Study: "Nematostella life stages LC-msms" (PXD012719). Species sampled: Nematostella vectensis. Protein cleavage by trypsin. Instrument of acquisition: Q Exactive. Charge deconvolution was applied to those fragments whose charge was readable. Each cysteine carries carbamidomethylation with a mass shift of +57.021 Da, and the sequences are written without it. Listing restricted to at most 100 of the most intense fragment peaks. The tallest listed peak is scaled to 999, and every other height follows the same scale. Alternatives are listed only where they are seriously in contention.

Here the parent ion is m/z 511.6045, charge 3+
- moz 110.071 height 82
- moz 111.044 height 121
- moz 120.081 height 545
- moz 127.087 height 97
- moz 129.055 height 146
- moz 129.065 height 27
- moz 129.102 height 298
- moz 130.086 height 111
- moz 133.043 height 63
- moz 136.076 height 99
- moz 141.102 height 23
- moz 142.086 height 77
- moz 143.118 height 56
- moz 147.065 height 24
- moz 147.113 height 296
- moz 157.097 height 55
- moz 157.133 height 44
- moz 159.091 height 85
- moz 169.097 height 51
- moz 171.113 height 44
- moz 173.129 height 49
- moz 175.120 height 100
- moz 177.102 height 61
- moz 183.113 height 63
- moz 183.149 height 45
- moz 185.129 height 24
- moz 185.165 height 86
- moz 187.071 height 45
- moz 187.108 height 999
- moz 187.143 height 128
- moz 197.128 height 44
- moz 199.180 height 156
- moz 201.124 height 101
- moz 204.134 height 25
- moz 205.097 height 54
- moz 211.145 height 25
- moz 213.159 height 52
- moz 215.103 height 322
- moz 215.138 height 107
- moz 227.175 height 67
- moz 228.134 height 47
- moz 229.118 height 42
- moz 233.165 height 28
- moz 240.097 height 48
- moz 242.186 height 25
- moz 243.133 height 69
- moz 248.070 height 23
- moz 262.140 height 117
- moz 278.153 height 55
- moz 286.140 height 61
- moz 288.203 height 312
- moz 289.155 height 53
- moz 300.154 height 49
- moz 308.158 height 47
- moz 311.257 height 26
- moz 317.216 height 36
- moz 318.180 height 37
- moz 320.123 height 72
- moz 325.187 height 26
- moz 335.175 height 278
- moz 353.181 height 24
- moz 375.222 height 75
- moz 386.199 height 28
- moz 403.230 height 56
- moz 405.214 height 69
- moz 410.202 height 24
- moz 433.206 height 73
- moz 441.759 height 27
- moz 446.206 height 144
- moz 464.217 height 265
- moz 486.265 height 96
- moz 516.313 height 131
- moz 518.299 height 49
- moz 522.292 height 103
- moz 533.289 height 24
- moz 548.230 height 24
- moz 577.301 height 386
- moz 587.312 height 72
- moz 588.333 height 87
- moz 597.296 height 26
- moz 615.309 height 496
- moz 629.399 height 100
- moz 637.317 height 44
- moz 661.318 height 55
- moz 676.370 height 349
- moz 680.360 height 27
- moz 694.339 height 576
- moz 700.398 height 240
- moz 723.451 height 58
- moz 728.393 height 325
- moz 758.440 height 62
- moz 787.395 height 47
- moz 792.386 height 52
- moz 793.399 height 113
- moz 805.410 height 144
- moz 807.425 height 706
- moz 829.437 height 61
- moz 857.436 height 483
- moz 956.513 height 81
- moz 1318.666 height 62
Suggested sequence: TLRDELEVIEGMK
Estimated confidence: 0.99
Also possible: n/a
Modifications: none; Formula: C65H113N17O23S; Precursor mass error: +0.0 ppm; Cleavages seen: 10 of 12; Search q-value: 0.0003; Source protein: Heat shock protein 60 (NEMVEDRAFT_v1g178049, A7RHS7); Location: 216-228; Stretches of unproven order: T1-L2, R3-D4
Fragment ions:
y1-H2O: 129.102
y1-NH3: 130.086
y1: 147.113
a2: 187.143
b2-H2O: 197.128
b2: 215.138
y2: 278.153
y5^2: 289.155
int(IEG): 300.154
b5^2: 308.158
y3: 335.175
y4-H2O: 446.206
y4: 464.217
b4: 486.265
y5: 577.301
a5: 587.312
b5-H2O: 597.296
b5: 615.309
y6: 676.370
a6: 700.398
b6: 728.393
y7-H2O: 787.395
y7: 805.410
a7: 829.437
b7: 857.436
y11: 1318.666